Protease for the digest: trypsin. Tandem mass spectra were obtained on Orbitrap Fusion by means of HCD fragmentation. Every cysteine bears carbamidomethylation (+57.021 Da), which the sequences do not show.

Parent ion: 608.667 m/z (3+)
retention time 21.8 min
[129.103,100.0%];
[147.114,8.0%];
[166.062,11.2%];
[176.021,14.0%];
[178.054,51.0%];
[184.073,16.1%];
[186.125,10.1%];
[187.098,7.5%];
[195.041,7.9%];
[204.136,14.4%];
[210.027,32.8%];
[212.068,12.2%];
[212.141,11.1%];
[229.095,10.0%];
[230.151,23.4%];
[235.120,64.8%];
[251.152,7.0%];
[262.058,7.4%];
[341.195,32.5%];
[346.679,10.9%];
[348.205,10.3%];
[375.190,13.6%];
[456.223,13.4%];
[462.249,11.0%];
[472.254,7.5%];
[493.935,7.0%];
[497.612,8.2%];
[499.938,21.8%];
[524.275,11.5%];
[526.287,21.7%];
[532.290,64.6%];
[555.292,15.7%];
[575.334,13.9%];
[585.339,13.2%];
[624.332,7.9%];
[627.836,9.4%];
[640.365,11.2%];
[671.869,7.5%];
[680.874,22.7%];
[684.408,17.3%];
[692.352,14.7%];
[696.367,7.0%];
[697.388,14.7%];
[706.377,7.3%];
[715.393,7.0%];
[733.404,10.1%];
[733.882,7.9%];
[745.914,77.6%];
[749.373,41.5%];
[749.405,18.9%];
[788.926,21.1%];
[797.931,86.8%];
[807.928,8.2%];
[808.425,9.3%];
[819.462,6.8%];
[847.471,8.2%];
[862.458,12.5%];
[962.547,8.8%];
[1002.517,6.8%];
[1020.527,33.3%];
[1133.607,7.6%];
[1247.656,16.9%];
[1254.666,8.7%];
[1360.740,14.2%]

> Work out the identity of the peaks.
| m/z | ion |
|---|---|
| 147.114 | y1 |
| 204.136 | y2 |
| 341.195 | y3 |
| 456.223 | y4 |
| 555.292 | y5 |
| 692.352 | y6 |
| 346.679 | y6 2+ |
| 749.373 | y7 |
| 375.190 | y7 2+ |
| 862.458 | y8 |
| 1020.527 | y10 |
| 1133.607 | y11 |
| 1247.656 | y12 |
| 624.332 | y12 2+ |
| 1360.740 | y13 |
| 680.874 | y13 2+ |
| 749.405 | y14 2+ |
| 499.938 | y14 3+ |
| 797.931 | y15 2+ |
| 532.290 | y15 3+ |
| 230.151 | b2 |
| 962.547 | b9 |
| 129.103 | y1-H2O |
| 186.125 | y2-H2O |
| 1002.517 | y10-H2O |
| 671.869 | y13-H2O 2+ |
| 788.926 | y15-H2O 2+ |
| 212.141 | b2-H2O |
| 733.404 | b14-H2O 2+ |
| 348.205 | int(PHL) |
| 462.249 | int(PHLN) |
| 575.334 | int(PHLNI) |

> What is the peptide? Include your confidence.
1) TKPHLNIGTIGHVDHGK (0.99)